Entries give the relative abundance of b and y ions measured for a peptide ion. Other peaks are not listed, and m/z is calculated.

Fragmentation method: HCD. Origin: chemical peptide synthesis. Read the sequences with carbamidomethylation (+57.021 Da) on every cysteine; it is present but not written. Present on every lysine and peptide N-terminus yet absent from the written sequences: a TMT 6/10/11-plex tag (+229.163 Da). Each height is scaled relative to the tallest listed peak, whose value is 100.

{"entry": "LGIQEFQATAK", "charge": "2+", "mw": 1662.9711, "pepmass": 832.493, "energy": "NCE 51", "msms": [[343.25, 59, "b1"], [376.28, 17, "y1"], [400.28, 100, "b2"], [447.31, 10, "y2"], [513.36, 30, "b3"], [548.36, 5, "y3"], [619.40, 3, "y4"], [641.42, 19, "b4"], [770.46, 11, "b5"], [917.53, 2, "b6"]]}

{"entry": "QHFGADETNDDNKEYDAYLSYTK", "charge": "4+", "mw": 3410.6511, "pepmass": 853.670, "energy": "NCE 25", "msms": [[320.70, 6, "y3^2"], [376.28, 26, "y1"], [385.71, 3, "b5^2"], [420.76, 4, "y5^2"], [443.22, 7, "b6^2"], [477.32, 57, "y2"], [495.29, 4, "b2"], [507.75, 7, "b7^2"], [558.27, 7, "b8^2"], [615.29, 4, "b9^2"], [640.39, 44, "y3"], [642.36, 2, "b3"], [644.31, 5, "b13^3"], [672.80, 7, "b10^2"], [687.33, 13, "b14^3"], [727.42, 89, "y4"], [730.32, 6, "b11^2"], [741.68, 9, "b15^3"], [780.03, 37, "b16^3"], [787.34, 4, "b12^2"], [803.70, 100, "b17^3"], [840.50, 25, "y5"], [858.06, 66, "b18^3"], [895.75, 36, "b19^3"], [924.76, 17, "b20^3"], [965.97, 5, "b13^2"], [973.13, 8, "y21^3"], [977.02, 2, "y12^2"], [1003.57, 5, "y6"], [1012.80, 5, "b22^3"], [1030.49, 7, "b14^2"], [1034.54, 4, "y13^2"], [1092.05, 2, "y14^2"], [1112.02, 3, "b15^2"], [1149.07, 4, "y15^2"], [1169.53, 7, "b16^2"], [1189.63, 2, "y8"], [1199.59, 4, "y16^2"], [1205.05, 21, "b17^2"], [1286.59, 26, "b18^2"], [1343.13, 7, "b19^2"], [1386.64, 3, "b20^2"]]}

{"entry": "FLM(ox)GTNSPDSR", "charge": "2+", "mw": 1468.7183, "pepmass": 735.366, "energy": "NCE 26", "msms": [[175.12, 5, "y1"], [262.15, 100, "y2"], [377.24, 12, "b1"], [474.23, 4, "y4"], [490.32, 9, "b2"], [561.26, 2, "y5"], [637.36, 4, "b3"], [675.31, 3, "y6"], [694.38, 7, "b4"], [776.35, 1, "y7"], [795.43, 2, "b5"], [833.37, 6, "y8"], [909.47, 4, "b6"], [980.41, 4, "y9"], [996.50, 8, "b7"], [1093.49, 6, "y10"], [1208.58, 48, "b9"]]}

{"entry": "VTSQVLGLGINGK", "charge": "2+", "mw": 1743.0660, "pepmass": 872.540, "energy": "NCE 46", "msms": [[329.24, 76, "b1"], [376.28, 26, "y1"], [430.29, 39, "b2"], [433.30, 35, "y2"], [517.32, 42, "b3"], [547.34, 26, "y3"], [645.38, 100, "b4"], [660.42, 6, "y4"], [717.45, 22, "y5"], [744.45, 39, "b5"], [830.53, 6, "y6"], [857.53, 16, "b6"], [887.55, 13, "y7"], [914.55, 20, "b7"], [1000.64, 5, "y8"], [1027.63, 4, "b8"], [1084.66, 4, "b9"]]}

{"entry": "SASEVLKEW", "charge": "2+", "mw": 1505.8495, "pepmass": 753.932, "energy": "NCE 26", "msms": [[317.20, 15, "b1"], [388.24, 10, "b2"], [475.27, 7, "b3"], [587.37, 46, "b7^2"], [604.31, 22, "b4"], [651.89, 100, "b8^2"], [691.40, 22, "y3"], [703.38, 16, "b5"], [804.48, 20, "y4"], [816.47, 18, "b6"], [903.55, 17, "y5"], [1119.62, 11, "y7"], [1190.66, 14, "y8"]]}

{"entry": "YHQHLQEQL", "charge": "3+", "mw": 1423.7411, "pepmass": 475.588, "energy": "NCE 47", "msms": [[132.10, 29, "y1"], [265.65, 6, "b2^2"], [329.68, 24, "b3^2"], [384.21, 100, "y6^2"], [389.20, 6, "y3"], [393.23, 59, "b1"], [398.21, 37, "b4^2"], [454.75, 6, "b5^2"], [518.78, 2, "b6^2"], [530.29, 89, "b2"], [630.35, 23, "y5"], [658.35, 93, "b3"], [767.40, 6, "y6"], [795.41, 7, "b4"]]}

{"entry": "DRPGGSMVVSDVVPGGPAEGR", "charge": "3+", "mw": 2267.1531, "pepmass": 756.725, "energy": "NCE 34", "msms": [[175.12, 2, "y1"], [232.14, 7, "y2"], [370.69, 17, "y8^2"], [465.74, 6, "b7^2"], [515.27, 10, "b8^2"], [529.27, 2, "y5"], [564.81, 12, "b9^2"], [586.29, 5, "y6"], [608.32, 7, "b10^2"], [643.32, 10, "y7"], [665.83, 100, "b11^2"], [715.37, 33, "b12^2"], [740.37, 75, "y8"], [764.90, 20, "b13^2"], [839.44, 9, "y9"], [938.51, 8, "y10"], [1029.53, 2, "b8"], [1053.53, 4, "y11"], [1128.60, 1, "b9"], [1140.56, 8, "y12"], [1239.63, 3, "y13"], [1330.66, 10, "b11"], [1429.73, 4, "b12"], [1528.80, 5, "b13"]]}

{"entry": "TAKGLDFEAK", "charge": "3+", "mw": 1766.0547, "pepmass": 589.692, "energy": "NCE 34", "msms": [[331.22, 5, "b1"], [376.28, 8, "y1"], [380.26, 5, "b3^2"], [402.26, 2, "b2"], [408.77, 4, "b4^2"], [447.31, 15, "y2"], [465.31, 11, "b5^2"], [522.83, 100, "b6^2"], [576.36, 6, "y3"], [596.36, 6, "b7^2"], [660.88, 12, "b8^2"], [683.41, 3, "y8^2"], [696.40, 4, "b9^2"], [718.93, 7, "y9^2"], [723.42, 28, "y4"], [838.45, 5, "y5"], [1008.56, 2, "y7"], [1044.65, 1, "b6"]]}